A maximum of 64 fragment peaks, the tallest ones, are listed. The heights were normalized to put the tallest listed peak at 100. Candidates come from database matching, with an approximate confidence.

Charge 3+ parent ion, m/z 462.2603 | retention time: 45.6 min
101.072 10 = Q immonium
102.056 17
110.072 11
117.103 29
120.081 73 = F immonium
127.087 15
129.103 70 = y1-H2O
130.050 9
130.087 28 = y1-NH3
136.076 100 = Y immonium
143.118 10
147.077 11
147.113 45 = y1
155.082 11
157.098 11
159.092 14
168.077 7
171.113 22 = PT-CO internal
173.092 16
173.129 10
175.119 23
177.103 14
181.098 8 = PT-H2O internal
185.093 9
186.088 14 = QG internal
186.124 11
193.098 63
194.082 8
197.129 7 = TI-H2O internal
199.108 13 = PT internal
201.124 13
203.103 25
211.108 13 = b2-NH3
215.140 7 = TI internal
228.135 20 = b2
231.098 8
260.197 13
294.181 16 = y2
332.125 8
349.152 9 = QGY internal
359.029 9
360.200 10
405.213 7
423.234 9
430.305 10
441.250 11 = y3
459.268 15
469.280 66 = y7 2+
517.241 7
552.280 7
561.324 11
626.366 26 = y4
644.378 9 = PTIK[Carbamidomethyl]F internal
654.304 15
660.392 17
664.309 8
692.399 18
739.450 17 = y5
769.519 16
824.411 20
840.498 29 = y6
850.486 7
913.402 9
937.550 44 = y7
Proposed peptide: VQGYPTIK[Carbamidomethyl]FFK
Certainty: 90%
Modified residues: carbamidomethylation on K8 | Molecular formula: C68H101N15O16 | Calculated monoisotopic mass: 1383.7551 Da | Bonds covered: 8 of 10 | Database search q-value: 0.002 | Observed mass: 1383.759 Da | Residues whose order the peaks leave open: V1-Q2, G3-Y4

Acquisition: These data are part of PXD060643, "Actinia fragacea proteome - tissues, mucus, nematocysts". Taxonomy: Actinia fragacea. Cleavage enzyme: trypsin. Instrument = Q Exactive HF; fragmentation = HCD.